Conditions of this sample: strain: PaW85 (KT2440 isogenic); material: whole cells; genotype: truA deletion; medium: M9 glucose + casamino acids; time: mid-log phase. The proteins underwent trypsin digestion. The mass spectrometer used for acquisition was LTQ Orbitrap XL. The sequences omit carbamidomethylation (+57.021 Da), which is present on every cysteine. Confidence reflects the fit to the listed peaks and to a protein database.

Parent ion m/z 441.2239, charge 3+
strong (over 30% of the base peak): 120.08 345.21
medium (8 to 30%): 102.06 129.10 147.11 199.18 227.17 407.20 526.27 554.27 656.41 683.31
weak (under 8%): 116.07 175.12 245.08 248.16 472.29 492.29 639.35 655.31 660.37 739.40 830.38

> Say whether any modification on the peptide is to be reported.
Nope.

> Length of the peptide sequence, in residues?
Number of residues: 10.

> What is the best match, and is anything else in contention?
RYSFEFFPTK [99%]

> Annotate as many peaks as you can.
102.06 is immonium E, 116.07 is y2-NH3++, 120.08 is immonium F, 129.10 is y1-H2O, 147.11 is y1, 248.16 is y2, 345.21 is y3, 407.20 is b3, 492.29 is y4, 526.27 is a4, 554.27 is b4, 639.35 is y5, 683.31 is b5, 830.38 is b6